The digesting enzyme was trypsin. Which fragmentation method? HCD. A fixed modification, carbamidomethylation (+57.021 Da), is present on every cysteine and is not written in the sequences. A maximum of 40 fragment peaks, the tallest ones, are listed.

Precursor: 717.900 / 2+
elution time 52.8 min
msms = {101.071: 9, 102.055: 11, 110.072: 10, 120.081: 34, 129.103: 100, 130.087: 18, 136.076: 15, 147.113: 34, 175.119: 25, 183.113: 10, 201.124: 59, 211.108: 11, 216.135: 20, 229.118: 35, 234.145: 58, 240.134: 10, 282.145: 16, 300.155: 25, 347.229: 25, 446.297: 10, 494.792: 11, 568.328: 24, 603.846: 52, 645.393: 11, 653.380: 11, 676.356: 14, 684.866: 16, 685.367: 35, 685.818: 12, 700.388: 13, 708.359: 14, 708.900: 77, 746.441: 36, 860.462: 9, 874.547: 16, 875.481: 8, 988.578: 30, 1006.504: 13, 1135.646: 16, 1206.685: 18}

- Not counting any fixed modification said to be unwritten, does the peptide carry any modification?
  Negative.

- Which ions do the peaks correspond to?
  {"147.113": "y1", "234.145": "y2", "347.229": "y3", "446.297": "y4", "645.393": "y6", "746.441": "y7", "988.578": "y9", "494.792": "y9++", "1135.646": "y10", "568.328": "y10++", "1206.685": "y11", "603.846": "y11++", "653.380": "y12++", "229.118": "b2", "300.155": "b3", "129.103": "y1-H2O", "130.087": "y1-NH3", "216.135": "y2-H2O", "211.108": "b2-H2O", "282.145": "b3-H2O", "102.055": "a1", "201.124": "a2", "708.900": "precursor-H2O++", "101.071": "immonium Q", "120.081": "immonium F"}

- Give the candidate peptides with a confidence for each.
  EVAFNKTAQVLSK (prob. 0.99)

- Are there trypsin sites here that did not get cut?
  Total missed: 1 (after K6).